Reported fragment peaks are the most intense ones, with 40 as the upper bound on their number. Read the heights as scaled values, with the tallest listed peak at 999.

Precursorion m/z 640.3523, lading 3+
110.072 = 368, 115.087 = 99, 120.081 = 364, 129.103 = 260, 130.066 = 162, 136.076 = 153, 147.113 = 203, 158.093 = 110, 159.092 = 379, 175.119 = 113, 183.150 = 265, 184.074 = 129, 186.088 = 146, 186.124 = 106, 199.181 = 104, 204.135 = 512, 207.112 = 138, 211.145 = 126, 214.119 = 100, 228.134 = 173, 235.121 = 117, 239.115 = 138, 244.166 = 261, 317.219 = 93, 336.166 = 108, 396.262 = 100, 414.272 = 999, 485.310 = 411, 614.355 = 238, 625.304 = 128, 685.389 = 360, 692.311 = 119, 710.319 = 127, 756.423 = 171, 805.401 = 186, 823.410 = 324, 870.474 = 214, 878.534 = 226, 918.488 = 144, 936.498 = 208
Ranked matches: {"TPHTSWLLLNAAEAPIGK": "very high, 99%"}
Mods: none
Formula: C88H139N23O25
Theoretical neutral mass: 1918.0312 Da
Mass error: +2.0 ppm
Backbone bonds with an ion: 13 of 17
From protein: Large ribosomal subunit protein uL11m (mrpl19, Q7RX40)
Order taken from the database: T1-H3, T4-W6
Identified fragments: 110.072 -> imm. H, 129.103 -> y1-H2O, 147.113 -> y1, 158.093 -> internal NA-CO, 159.092 -> imm. W, 183.150 -> internal PI-CO, 186.088 -> internal NA, 186.124 -> y2-H2O, 204.135 -> y2, 211.145 -> internal PI, 228.134 -> internal LN, 235.121 -> internal PH, 239.115 -> internal HT, 317.219 -> y3, 336.166 -> b3, 396.262 -> y4-H2O, 414.272 -> y4, 485.310 -> y5, 614.355 -> y6, 685.389 -> y7, 692.311 -> b6-H2O, 710.319 -> b6, 756.423 -> y8, 805.401 -> b7-H2O, 823.410 -> b7, 870.474 -> y9, 918.488 -> b8-H2O, 936.498 -> b8

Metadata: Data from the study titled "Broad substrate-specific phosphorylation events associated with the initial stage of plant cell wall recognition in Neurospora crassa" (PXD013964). The sample analysed here came from Neurospora crassa. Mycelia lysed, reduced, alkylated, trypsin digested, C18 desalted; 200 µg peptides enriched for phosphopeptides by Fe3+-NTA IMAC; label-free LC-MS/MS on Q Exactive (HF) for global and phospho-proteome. Sample conditions: strain: FGSC 2489; genotype: wild type; medium: Vogel's salts, pre-grown on 2% sucrose; treatment: D-xylose; dose: 2 mM; time: 2 minute. Protease: trypsin.